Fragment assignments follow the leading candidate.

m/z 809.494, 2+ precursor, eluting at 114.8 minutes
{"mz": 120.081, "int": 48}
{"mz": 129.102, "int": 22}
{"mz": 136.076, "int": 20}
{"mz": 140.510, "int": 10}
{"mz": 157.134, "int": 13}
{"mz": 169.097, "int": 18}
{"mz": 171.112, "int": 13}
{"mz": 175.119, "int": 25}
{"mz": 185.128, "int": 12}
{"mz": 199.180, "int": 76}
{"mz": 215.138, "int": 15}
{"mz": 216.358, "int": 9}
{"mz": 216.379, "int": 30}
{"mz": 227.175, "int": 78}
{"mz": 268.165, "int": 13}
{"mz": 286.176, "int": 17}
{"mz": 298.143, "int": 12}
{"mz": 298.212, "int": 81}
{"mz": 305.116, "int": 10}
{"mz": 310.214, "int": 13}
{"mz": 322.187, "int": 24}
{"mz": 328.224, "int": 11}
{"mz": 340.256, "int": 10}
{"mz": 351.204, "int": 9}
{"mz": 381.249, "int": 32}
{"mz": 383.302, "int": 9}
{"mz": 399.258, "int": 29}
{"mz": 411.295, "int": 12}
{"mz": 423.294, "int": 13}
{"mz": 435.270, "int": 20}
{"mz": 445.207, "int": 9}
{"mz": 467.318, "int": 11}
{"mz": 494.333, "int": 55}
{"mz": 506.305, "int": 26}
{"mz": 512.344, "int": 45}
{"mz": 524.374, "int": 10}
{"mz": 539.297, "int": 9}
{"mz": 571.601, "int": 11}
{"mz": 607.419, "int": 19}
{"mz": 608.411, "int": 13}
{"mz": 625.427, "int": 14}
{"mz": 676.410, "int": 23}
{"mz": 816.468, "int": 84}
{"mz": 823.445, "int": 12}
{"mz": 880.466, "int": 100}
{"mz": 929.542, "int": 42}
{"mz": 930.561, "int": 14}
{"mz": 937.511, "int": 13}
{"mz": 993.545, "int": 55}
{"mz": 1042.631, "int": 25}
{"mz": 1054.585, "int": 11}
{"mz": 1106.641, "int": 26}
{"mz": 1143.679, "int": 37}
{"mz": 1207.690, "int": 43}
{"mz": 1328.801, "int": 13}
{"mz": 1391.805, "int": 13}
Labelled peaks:
y8 880.466
y8-CH4SO 816.468
b3 298.212
b2 227.175
a2 199.180
b5-H2O 494.333
y9 993.545
immonium F 120.081
b5 512.344
y11 1207.690
y11-CH4SO 1143.679
internal-IALT 399.258
y10 1106.641
y4 506.305
y1 175.119
y2 322.187
y6 676.410
y3 435.270
b6-H2O 607.419
internal-ALT 286.176
internal-LT 215.138
b6 625.427
internal-ALT-H2O 268.165
y13 1391.805
internal-LTL-H2O 310.214
internal-LG 171.112
internal-IA-CO 157.134
internal-IA 185.128
y7 823.445
b4 411.295
internal-LTL 328.224
a4 383.302
Putative peptide: LIALTLLGM[Oxidation]GLALFR (99%)
Mods: oxidation on M9; Monoisotopic mass: 1616.9688 Da; Share of listed intensity explained: 74%; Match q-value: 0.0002; Protein match: Serum paraoxonase/arylesterase 1 (PON1, P27169); Residues: 4-18; Protein's organism: Homo sapiens; Neutral mass: 1616.973 Da

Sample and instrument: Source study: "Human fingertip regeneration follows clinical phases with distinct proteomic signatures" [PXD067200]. The material is from Homo sapiens. Conditions of this sample: material: wound fluid; clinical group: fingertip amputation wound; treatment: silicone finger cap. Digestion protease: trypsin. The mass spectrometer was Q Exactive HF.